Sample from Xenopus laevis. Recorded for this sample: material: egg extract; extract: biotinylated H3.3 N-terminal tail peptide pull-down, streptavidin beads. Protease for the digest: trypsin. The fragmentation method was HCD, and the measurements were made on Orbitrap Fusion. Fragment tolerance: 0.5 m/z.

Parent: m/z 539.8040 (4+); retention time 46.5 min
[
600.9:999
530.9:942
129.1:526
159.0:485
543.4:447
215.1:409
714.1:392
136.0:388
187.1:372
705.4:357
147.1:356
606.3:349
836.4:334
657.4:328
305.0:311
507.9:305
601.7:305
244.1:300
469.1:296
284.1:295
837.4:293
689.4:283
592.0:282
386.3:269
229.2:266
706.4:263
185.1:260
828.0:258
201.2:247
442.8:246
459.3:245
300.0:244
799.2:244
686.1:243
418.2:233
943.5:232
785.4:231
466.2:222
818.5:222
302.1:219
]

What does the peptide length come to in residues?
It contains 21 residues.

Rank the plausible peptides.
1. VSLTTPMLIDAASASTKPKPK, 0.99

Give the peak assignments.
600.9 -> y12²⁺, 129.1 -> y1-H2O, 159.0 -> a2, 543.4 -> y11²⁺, 714.1 -> y14²⁺, 187.1 -> b2, 147.1 -> y1, 657.4 -> y13²⁺, 507.9 -> y10²⁺, 244.1 -> y2, 469.1 -> y4, 592.0 -> y12-H2O²⁺, 828.0 -> y16²⁺, 201.2 -> b4²⁺, 300.0 -> b3, 943.5 -> y9, 785.4 -> y7